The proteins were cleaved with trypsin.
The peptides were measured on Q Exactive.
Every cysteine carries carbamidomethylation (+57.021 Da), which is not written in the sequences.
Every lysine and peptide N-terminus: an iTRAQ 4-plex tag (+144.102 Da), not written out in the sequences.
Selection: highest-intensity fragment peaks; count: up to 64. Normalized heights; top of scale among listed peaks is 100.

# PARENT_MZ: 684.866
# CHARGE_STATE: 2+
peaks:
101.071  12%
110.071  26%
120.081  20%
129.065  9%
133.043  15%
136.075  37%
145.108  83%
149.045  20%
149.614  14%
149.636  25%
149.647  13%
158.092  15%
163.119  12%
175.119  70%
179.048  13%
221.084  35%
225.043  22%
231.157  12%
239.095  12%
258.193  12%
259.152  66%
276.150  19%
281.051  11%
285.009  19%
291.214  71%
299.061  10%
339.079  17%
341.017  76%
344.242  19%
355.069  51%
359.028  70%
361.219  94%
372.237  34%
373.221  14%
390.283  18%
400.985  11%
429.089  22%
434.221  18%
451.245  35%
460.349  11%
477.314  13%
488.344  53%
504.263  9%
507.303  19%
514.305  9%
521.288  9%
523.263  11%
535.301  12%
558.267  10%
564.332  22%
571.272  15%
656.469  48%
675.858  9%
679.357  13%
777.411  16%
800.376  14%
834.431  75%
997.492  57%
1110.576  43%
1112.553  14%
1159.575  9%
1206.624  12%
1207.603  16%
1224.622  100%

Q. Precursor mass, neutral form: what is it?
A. 1367.717 Da, obtained as 2 × (m/z − 1.00728).

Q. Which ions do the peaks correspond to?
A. Imm-Y at 136.075, tag ion at 145.108, y1-NH3 at 158.092, y1 at 175.119, a1 at 231.157, b1 at 259.152, a2 at 344.242, y3 at 361.219, b2 at 372.237, a3 at 507.303, b3 at 535.301, precursor-H2O 2+ at 675.858, y7 at 777.411, y8 at 834.431, y9 at 997.492, y10 at 1110.576

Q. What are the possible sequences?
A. NLYGTSIDSVR
Estimated confidence: 0.99

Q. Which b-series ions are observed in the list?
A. b1, b2 and b3.

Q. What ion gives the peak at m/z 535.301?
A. Peak at m/z 535.301, assigned b3: the first 3 residues (NLY), charge 1+.

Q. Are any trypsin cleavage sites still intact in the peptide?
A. It has none.